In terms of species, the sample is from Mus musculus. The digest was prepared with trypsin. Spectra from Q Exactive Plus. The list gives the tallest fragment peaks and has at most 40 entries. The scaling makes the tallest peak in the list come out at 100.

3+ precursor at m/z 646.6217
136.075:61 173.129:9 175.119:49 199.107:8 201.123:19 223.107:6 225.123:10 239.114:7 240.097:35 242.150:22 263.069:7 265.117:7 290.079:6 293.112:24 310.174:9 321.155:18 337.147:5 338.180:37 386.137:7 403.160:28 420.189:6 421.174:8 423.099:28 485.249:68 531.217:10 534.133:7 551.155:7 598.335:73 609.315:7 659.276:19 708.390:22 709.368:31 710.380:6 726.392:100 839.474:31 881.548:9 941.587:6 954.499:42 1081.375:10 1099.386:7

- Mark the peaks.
  immonium Y: 136.075
y1+: 175.119
b2-H2O+: 239.114
b2-NH3+: 240.097
int LQ: 242.150
int M[Oxidation]D: 263.069
int YE-CO: 265.117
int YE: 293.112
y2-NH3+: 321.155
y2+: 338.180
b3-NH3+: 403.160
b3+: 420.189
int QYE: 421.174
int C[Carbamidomethyl]M[Oxidation]D: 423.099
y3+: 485.249
b4-H2O+: 531.217
int QC[Carbamidomethyl]M[Oxidation]D: 551.155
y4+: 598.335
b5-H2O+: 659.276
y5-NH3+: 709.368
y5+: 726.392
y6+: 839.474
y7+: 954.499
b8-H2O+: 1081.375
b8+: 1099.386

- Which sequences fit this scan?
  QQYEQC[Carbamidomethyl]M[Oxidation]DLQLFYR, confident, 99%

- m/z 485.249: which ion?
  Ion: y3+. m/z: 485.249. Corresponds to the last 3 residues (FYR), charge 1+.

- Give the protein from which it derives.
  Spectrin alpha chain, non-erythrocytic 1 (Sptan1, P16546), residues 461 to 474.